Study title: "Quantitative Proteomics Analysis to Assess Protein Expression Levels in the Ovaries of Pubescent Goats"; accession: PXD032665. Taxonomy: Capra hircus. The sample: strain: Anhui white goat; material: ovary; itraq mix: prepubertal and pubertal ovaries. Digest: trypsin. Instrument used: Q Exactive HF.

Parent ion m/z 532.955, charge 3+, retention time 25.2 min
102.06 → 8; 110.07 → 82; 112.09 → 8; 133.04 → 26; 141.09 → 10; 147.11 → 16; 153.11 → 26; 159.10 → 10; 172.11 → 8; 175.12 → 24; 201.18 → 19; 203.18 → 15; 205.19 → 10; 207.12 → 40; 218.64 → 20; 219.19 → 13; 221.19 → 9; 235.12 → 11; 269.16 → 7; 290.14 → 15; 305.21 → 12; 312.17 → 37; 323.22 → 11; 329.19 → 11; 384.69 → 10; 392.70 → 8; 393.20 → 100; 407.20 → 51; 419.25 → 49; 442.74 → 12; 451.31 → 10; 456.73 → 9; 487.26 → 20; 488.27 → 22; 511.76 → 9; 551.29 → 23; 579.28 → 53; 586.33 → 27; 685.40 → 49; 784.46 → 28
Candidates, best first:
1. [iTRAQ8plex]-NC[Carbamidomethyl]PHVVVGTPGR (very strong, 99%)
Mods: an iTRAQ 8-plex tag on the N-terminus and carbamidomethylation on C2
Calculated monoisotopic mass: 1595.8509 Da
Intensity explained: 59%
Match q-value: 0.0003
Taxon: Capra hircus
Ions assigned: 110.07 (H immonium), 112.09 (R-NH3 immonium), 133.04 (C(cam) immonium), 175.12 (y1), 207.12 (int PH-CO), 235.12 (int PH), 312.17 (y3-NH3), 329.19 (y3), 407.20 (b4^2), 419.25 (b1), 456.73 (b5^2), 487.26 (y5), 551.29 (a2), 579.28 (b2), 586.33 (y6), 685.40 (y7), 784.46 (y8)